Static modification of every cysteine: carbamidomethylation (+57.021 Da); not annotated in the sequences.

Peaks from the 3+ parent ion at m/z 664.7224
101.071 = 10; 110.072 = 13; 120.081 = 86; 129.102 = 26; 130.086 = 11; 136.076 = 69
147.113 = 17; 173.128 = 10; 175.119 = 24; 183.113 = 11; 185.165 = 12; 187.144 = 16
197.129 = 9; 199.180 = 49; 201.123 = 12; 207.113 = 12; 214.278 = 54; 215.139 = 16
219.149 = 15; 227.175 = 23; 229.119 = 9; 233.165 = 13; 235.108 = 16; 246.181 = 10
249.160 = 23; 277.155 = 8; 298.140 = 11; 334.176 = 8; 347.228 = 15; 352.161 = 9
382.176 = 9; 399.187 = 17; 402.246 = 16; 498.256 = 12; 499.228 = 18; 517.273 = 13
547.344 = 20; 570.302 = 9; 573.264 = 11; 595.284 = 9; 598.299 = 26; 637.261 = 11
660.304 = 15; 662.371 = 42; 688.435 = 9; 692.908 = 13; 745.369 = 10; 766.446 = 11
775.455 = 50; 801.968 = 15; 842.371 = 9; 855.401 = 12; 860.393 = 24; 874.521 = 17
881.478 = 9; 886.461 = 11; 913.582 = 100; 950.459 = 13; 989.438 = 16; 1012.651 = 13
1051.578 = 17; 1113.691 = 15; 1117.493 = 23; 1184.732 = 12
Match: LLYAFAEATVPKVTVITR
Probability correct: 0.99
Other contenders: none
PTMs: none | Explained intensity: 36% | Bond coverage: 10 of 17 | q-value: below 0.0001 | Species: Homo sapiens | Neutral mass: 1991.145 Da | Stretches of unproven order: A6-E7, P11-K12, V13-T17
Labelled peaks: 120.081: F immonium | 136.076: Y immonium | 175.119: y1 | 199.180: a2 | 227.175: b2 | 382.176: YAF internal | 688.435: y6 | 692.908: y13 2+ | 766.446: y14 2+ | 801.968: y15 2+ | 913.582: y8 | 1012.651: y9 | 1113.691: y10 | 1184.732: y11
Likely also present: FVDHVFDEQVIDSLTVK (3+), giving 147.113: y1 | 246.181: y2 | 347.228: y3 | 499.228: b4 | 547.344: y5 | 598.299: b5 | 662.371: y6 | 745.369: b6 | 775.455: y7 | 860.393: b7 | 874.521: y8 | 989.438: b8 | 1117.493: b9

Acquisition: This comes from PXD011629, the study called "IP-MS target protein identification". Monoclonal antibodies were used to immunoprecipitate their target proteins from cell culture extracts, maize or zebrafish tissue lysates. The specific bands, identified by comparison with a negative antibody control on SDS-PAGE and Western blot, were excised and analysed by LC-MS/MS to identify the antigen. Sample details: material: SDS-PAGE gel band of immunoprecipitate; treatment: immunoprecipitation with monoclonal antibody; extract: antibody pull-down, in-gel digest. The proteins had been digested by trypsin. Ion dissociation was performed by HCD.